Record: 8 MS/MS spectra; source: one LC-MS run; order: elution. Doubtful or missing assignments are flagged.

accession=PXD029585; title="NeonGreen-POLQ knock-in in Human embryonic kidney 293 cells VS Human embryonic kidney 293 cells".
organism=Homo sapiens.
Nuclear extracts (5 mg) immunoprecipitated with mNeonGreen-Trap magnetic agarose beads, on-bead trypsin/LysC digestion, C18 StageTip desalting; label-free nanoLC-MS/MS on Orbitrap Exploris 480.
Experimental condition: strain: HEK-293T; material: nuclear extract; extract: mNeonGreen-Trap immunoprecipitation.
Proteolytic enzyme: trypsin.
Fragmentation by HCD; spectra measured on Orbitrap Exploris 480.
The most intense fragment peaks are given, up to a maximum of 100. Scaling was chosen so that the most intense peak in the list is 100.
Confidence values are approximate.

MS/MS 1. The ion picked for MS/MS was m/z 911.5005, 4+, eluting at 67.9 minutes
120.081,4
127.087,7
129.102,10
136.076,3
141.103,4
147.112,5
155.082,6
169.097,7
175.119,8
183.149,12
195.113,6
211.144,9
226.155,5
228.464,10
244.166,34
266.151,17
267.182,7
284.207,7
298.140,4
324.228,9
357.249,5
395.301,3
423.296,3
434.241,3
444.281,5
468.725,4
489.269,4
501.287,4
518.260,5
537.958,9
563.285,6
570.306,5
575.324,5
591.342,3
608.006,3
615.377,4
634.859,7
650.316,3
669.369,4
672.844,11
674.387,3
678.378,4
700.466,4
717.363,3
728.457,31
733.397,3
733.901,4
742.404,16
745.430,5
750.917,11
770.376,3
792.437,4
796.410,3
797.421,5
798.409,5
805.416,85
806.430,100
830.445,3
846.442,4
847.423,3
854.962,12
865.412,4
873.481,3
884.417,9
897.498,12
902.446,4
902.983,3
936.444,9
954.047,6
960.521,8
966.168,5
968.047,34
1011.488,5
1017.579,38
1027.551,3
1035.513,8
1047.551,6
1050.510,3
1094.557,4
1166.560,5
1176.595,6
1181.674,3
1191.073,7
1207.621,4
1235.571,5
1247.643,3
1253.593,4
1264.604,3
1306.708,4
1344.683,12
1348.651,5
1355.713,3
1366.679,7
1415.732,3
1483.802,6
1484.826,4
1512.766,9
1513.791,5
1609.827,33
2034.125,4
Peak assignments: 147.112: y1 | 244.166: y2 | 357.249: y3 | 444.281: y4 | 575.324: y5 | 674.387: y6 | 745.430: y7 | 873.481: y8 | 960.521: y9 | 1047.551: y10 | 1176.595: y11 | 1247.643: y12 | 1344.683: y13 | 672.844: y13²⁺ | 1415.732: y14 | 1512.766: y15 | 1609.827: y16 | 805.416: y16²⁺ | 284.207: b2 | 615.377: b5 | 728.457: b6 | 1181.674: b11 | 591.342: b11²⁺ | 634.859: b12²⁺ | 678.378: b13²⁺ | 1483.802: b14 | 742.404: b14²⁺ | 806.430: b15²⁺ | 537.958: b15³⁺ | 854.962: b16²⁺ | 570.306: b16³⁺ | 608.006: b17³⁺ | 968.047: b18²⁺ | 2034.125: b19 | 1017.579: b19²⁺ | 129.102: y1-H2O | 226.155: y2-H2O | 796.410: y16-H2O²⁺ | 267.182: b2-NH3 | 669.369: b13-H2O²⁺ | 733.397: b14-H2O²⁺ | 733.901: b14-NH3²⁺ | 797.421: b15-H2O²⁺ | 846.442: b16-NH3²⁺ | 902.983: b17-NH3²⁺ | 700.466: a6 | 141.103: int(PA-CO) | 169.097: int(PA) | 183.149: int(LP-CO) | 195.113: int(PP) | 211.144: int(LP) | 266.151: int(PPA) | 298.140: int(PAE) | 324.228: int(PLL) | 423.296: int(PLLV) | 434.241: int(PPAPA) | 563.285: int(PPAPAE)
Assignment: IR[Methyl]PPHLPPTSASSQQPLLVPPAPAESSQAVMSLPK, probability 90%
PTMs: methylation on R2; Formula: C163H268N44O48S; Theoretical neutral mass: 3641.9603 Da; Protein: Zinc finger protein 362 (ZNF362, Q5T0B9); Taxon: Homo sapiens; Measured neutral mass: 3641.973 Da

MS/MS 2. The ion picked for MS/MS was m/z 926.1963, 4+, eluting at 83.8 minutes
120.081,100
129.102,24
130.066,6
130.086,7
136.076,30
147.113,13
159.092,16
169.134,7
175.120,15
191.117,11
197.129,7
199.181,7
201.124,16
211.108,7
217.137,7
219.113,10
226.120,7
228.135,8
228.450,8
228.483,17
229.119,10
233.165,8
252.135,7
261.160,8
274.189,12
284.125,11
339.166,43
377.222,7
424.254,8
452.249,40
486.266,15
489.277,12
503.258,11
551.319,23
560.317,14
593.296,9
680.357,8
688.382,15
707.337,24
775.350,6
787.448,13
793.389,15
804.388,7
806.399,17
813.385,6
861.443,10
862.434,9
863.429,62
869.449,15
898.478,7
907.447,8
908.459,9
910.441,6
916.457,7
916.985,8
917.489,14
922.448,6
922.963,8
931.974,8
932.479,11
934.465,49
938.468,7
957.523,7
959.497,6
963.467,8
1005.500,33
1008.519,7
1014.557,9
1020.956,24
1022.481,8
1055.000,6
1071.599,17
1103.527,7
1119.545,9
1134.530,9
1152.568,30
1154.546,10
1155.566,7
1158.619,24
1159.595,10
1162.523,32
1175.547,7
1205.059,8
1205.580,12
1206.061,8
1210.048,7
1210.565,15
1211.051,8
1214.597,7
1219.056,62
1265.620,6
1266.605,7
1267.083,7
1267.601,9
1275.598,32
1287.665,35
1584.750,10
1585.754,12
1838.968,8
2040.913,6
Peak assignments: 147.113: y1 | 377.222: y3 | 593.296: y5 | 707.337: y6 | 806.399: y7 | 863.429: y8 | 934.465: y9 | 1005.500: y10 | 503.258: y10²⁺ | 1152.568: y11 | 1155.566: y22²⁺ | 2040.913: b19 | 1020.956: b19²⁺ | 1162.523: b22²⁺ | 775.350: b22³⁺ | 1219.056: b23²⁺ | 1275.598: b24²⁺ | 129.102: y1-H2O | 130.086: y1-NH3 | 916.457: y9-H2O | 1210.048: b23-H2O²⁺ | 1266.605: b24-H2O²⁺ | 1267.083: b24-NH3²⁺ | 228.135: int(AGV) | 284.125: int(PEG) | 120.081: F immonium
Assignment: S[Dehydrated]PNCQGLM[Oxidation]HLQGKPVCSFDPEGLIFAAGVNSEMVK, probability 20%; else SPNCQGLM[Oxidation]HLQGKPVCSFD[Dehydrated]PEGLIFAAGVNSEMVK, probability 10%; else SPNCQGLM[Oxidation]HLQGKPVCS[Dehydrated]FDPEGLIFAAGVNSEMVK, probability 5%; else another sequence or form, probability 65%
The peaks do not settle the modification site.
Measured neutral mass: 3700.756 Da

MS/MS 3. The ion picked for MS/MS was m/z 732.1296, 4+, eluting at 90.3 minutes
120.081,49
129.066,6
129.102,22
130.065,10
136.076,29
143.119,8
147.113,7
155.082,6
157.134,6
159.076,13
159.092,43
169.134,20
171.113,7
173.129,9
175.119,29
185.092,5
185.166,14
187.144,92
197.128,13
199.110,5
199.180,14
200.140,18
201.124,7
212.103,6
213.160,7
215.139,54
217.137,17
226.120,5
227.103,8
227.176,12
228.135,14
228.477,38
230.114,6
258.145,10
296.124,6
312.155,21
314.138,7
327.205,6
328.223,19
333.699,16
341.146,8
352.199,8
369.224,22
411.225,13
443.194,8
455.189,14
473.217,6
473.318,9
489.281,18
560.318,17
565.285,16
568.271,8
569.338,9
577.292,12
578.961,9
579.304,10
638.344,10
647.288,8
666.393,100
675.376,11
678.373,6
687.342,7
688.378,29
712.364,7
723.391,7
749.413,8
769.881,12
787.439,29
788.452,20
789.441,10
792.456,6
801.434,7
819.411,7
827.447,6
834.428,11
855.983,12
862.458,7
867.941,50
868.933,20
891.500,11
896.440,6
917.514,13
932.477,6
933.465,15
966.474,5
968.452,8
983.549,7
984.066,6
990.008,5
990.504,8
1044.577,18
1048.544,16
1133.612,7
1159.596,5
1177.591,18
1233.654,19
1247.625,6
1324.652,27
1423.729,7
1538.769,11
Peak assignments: 175.119: y1 | 369.224: y3 | 569.338: y5 | 666.393: y6 | 333.699: y6²⁺ | 1233.654: y11 | 159.076: b2 | 258.145: b3 | 834.428: b8 | 1044.577: b10 | 352.199: y3-NH3 | 1324.652: y23-H2O²⁺ | 341.146: int(PDQ) | 455.189: int(PDQN) | 568.271: int(PDQNL) | 577.292: int(PVGHW) | 120.081: F immonium | 159.092: W immonium
Assignment: TGVPVGHWPIPESFWPDQNLPSLPPR with an M+2 precursor, probability 90%
PTMs: none; Formula: C138H199N35O36; Theoretical neutral mass: 2922.4817 Da; Protein: Integrator complex subunit 6-like (INTS6L, Q5JSJ4); Taxon: Homo sapiens; Measured neutral mass: 2924.489 Da (M+2 peak)

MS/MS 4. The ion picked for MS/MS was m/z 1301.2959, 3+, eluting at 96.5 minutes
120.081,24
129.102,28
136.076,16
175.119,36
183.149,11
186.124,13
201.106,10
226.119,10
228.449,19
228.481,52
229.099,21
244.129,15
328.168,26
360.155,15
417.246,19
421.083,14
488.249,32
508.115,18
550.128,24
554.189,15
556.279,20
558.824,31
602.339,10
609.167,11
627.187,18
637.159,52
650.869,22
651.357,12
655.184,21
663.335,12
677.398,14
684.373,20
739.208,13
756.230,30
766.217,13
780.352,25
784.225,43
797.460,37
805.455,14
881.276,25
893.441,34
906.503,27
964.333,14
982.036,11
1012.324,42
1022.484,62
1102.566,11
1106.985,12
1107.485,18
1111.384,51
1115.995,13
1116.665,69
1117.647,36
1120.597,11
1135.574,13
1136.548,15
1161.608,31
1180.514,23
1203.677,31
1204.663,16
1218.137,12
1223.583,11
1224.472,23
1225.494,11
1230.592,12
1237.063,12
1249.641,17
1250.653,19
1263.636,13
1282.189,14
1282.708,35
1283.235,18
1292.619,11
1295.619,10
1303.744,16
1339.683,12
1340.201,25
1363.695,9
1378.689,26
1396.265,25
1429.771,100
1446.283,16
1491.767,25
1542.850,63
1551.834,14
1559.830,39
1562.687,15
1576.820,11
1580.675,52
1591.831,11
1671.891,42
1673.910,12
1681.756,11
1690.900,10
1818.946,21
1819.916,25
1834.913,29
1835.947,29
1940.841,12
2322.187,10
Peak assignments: 175.119: y1 | 417.246: y3 | 677.398: y5 | 805.455: y6 | 906.503: y7 | 558.824: y9²⁺ | 1203.677: y10 | 602.339: y10²⁺ | 650.869: y11²⁺ | 1429.771: y12 | 1542.850: y13 | 1671.891: y14 | 982.036: y16²⁺ | 2322.187: y19 | 1161.608: y19²⁺ | 1218.137: y20²⁺ | 1282.189: y21²⁺ | 1396.265: y23²⁺ | 554.189: b5 | 1012.324: b9 | 1111.384: b10 | 1224.472: b11 | 1580.675: b14 | 1115.995: b19²⁺ | 1180.514: b20²⁺ | 1237.063: b21²⁺ | 1282.708: y11-H2O | 1562.687: b14-H2O | 1106.985: b19-H2O²⁺ | 1107.485: b19-NH3²⁺ | 1295.619: prec-NH3³⁺ | 360.155: int(PFD) | 488.249: int(PFDK) | 780.352: int(PFDKYE) | 120.081: F immonium | 136.076: Y immonium
Assignment: FSCTDCE[Dehydrated]PM[Oxidation]VIDKLPFDKYELEPSPLTQFILER, probability 60%; else FSCT[Dehydrated]DCEPM[Oxidation]VIDKLPFDKYELEPSPLTQFILER, probability 10%; else FSCTD[Dehydrated]CEPM[Oxidation]VIDKLPFDKYELEPSPLTQFILER, probability 10%; else FS[Dehydrated]CTDCEPM[Oxidation]VIDKLPFDKYELEPSPLTQFILER, probability 10%; else another sequence or form, probability 10%
The peaks do not settle the modification site.
Protein: Integrator complex subunit 6 (INTS6, Q9UL03); Taxon: Homo sapiens; Measured neutral mass: 3900.866 Da

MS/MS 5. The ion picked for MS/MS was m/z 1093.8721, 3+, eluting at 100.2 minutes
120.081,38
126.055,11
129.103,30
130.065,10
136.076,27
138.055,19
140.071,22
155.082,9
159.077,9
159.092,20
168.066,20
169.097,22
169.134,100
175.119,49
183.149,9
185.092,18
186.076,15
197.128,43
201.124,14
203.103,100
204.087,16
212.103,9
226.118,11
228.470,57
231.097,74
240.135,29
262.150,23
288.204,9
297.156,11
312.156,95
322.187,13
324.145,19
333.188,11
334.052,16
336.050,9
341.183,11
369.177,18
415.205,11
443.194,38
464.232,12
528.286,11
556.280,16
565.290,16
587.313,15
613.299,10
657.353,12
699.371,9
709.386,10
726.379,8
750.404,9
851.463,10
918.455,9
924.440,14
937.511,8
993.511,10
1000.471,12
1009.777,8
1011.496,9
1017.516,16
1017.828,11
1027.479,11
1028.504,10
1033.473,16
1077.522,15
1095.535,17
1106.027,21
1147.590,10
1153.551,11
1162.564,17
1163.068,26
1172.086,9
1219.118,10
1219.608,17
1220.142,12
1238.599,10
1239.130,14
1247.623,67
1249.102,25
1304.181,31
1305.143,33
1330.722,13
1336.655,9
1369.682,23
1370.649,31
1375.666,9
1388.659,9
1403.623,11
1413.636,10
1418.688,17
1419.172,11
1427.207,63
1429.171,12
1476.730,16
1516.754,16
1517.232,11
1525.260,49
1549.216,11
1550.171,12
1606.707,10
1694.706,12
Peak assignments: no assignments
Assignment: no confident match
Measured neutral mass: 3278.594 Da

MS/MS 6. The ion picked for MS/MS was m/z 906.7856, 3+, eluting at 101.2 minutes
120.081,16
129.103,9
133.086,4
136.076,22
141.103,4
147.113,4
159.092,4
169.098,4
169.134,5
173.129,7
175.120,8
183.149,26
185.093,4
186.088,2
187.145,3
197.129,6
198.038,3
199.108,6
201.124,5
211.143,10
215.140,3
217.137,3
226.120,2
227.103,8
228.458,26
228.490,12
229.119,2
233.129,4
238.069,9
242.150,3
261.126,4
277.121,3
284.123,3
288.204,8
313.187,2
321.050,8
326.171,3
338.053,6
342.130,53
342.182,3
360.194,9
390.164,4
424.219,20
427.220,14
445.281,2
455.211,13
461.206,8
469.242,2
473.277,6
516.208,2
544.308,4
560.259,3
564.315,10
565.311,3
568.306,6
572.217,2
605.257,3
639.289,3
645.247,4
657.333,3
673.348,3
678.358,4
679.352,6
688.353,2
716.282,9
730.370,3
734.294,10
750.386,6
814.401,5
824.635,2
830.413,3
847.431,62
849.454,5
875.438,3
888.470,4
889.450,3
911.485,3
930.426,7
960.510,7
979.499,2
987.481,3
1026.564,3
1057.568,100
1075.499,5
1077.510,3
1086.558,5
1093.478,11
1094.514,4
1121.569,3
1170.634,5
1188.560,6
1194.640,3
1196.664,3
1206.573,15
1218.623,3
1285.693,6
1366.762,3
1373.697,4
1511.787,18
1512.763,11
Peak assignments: 175.120: y1 | 288.204: y2 | 564.315: y4 | 679.352: y5 | 750.386: y6 | 847.431: y7 | 424.219: y7²⁺ | 960.510: y8 | 1057.568: y9 | 1170.634: y10 | 1285.693: y11 | 1511.787: y13 | 734.294: b7 | 930.426: b9 | 1093.478: b10 | 1206.573: b11 | 830.413: y7-NH3 | 516.208: b5-H2O | 645.247: b6-H2O | 716.282: b7-H2O | 1188.560: b11-H2O | 141.103: int(AP-CO) | 169.098: int(AP) | 169.134: int(PV-CO) | 183.149: int(IP-CO) | 185.093: int(SP) | 197.129: int(PV) | 199.108: int(PE-CO) | 201.124: int(DI-CO) | 211.143: int(IP) | 227.103: int(PE) | 229.119: int(DI) | 233.129: int(PY-CO) | 261.126: int(PY) | 277.121: int(FE) | 284.123: int(PAD) | 326.171: int(DIP) | 342.130: int(PED) | 360.194: int(PVY) | 390.164: int(PYE) | 455.211: int(IPED) | 461.206: int(PYEA) | 473.277: int(PVYI) | 120.081: F immonium | 136.076: Y immonium
Assignment: EGSPYEAPVYIPEDIPIPADFELR with an M+1 precursor, probability 99%
PTMs: none; Formula: C126H185N27O40; Theoretical neutral mass: 2716.3272 Da; Protein: Histone-lysine N-methyltransferase PRDM16 (PRDM16, Q9HAZ2); Taxon: Homo sapiens; Measured neutral mass: 2717.335 Da (M+1 peak)

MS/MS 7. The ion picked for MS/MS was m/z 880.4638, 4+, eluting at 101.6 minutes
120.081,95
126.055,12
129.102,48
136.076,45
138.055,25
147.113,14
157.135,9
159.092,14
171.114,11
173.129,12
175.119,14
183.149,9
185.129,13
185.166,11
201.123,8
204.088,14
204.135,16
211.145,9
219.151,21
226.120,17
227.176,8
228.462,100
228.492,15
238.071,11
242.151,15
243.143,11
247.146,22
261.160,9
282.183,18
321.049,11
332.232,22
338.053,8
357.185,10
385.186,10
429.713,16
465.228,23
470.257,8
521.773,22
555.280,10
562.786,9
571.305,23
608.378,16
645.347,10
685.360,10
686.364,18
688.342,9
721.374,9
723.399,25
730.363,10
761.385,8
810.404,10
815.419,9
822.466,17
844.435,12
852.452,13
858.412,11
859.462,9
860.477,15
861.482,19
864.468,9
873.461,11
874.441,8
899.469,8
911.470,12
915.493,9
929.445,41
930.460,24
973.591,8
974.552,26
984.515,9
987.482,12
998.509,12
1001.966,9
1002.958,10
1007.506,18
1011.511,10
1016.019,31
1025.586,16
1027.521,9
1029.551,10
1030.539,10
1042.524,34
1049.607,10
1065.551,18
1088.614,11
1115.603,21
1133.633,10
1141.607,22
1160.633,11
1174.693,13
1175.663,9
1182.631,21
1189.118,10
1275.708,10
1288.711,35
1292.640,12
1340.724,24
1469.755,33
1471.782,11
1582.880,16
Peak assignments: 147.113: y1 | 204.135: y2 | 332.232: y3 | 608.378: y5 | 723.399: y6 | 822.466: y7 | 1049.607: y9 | 1340.724: y11 | 1469.755: y12 | 873.461: y14²⁺ | 1016.019: y18²⁺ | 1065.551: y19²⁺ | 243.143: b2 | 357.185: b3 | 858.412: b7 | 429.713: b7²⁺ | 929.445: b8 | 465.228: b8²⁺ | 1042.524: b9 | 521.773: b9²⁺ | 1141.607: b10 | 571.305: b10²⁺ | 129.102: y1-H2O | 1160.633: y10-NH3 | 864.468: y14-H2O²⁺ | 1007.506: y18-NH3²⁺ | 226.120: b2-NH3 | 562.786: b10-NH3²⁺ | 685.360: b12-H2O²⁺ | 120.081: F immonium | 136.076: Y immonium
Assignment: NKNPFQEAIVFVVGGGNYIEYQNLVDYIKGK with an M+2 precursor, probability 99%
PTMs: none; Formula: C163H246N40O47; Theoretical neutral mass: 3515.8089 Da; Protein: Sec1 family domain-containing protein 1 (SCFD1, Q8WVM8); Taxon: Homo sapiens; Measured neutral mass: 3517.826 Da (M+2 peak)

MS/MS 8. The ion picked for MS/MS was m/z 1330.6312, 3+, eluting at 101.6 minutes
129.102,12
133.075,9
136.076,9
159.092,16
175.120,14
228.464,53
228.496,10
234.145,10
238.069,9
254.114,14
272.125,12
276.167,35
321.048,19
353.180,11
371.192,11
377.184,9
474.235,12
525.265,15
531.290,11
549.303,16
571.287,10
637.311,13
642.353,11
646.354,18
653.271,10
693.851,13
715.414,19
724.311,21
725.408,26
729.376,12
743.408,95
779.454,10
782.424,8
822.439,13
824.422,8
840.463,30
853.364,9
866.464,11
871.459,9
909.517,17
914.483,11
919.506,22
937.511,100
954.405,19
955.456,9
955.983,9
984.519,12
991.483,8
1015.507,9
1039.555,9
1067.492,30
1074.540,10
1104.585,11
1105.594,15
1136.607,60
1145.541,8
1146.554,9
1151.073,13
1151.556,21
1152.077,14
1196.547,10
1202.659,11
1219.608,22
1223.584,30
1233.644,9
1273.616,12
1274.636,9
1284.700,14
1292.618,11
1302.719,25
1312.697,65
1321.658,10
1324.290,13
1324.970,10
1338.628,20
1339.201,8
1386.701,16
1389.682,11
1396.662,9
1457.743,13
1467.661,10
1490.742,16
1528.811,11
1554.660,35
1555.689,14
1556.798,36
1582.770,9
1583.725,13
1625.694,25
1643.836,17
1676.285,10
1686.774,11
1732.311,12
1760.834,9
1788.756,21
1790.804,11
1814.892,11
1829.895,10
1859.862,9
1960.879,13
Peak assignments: 175.120: y1 | 276.167: y2 | 653.271: y5 | 724.311: y6 | 853.364: y7 | 954.405: y8 | 1067.492: y9 | 1223.584: y11 | 1338.628: y12 | 1467.661: y13 | 1554.660: y14 | 1625.694: y15 | 1788.756: y16 | 1960.879: y18 | 1074.540: b10 | 1145.541: b11 | 1273.616: b12 | 637.311: b12²⁺ | 1386.701: b13 | 693.851: b13²⁺ | 1457.743: b14 | 729.376: b14²⁺ | 1556.798: b15 | 1643.836: b16 | 822.439: b16²⁺ | 1829.895: b17 | 1528.811: a15 | 1324.290: prec-H2O³⁺ | 272.125: int(DGV) | 136.076: Y immonium | 159.092: W immonium | 1146.554: b11 M+1
Assignment: LTEGMSGREIAQLAVSWQATAYASEDGVLTEAMMDTR with an M+1 precursor, probability 98%
PTMs: none; Formula: C168H270N46O60S3; Theoretical neutral mass: 3987.8653 Da; Protein: ATPase family AAA domain-containing protein 3A (ATAD3A, Q9NVI7); Taxon: Homo sapiens; Measured neutral mass: 3988.872 Da (M+1 peak)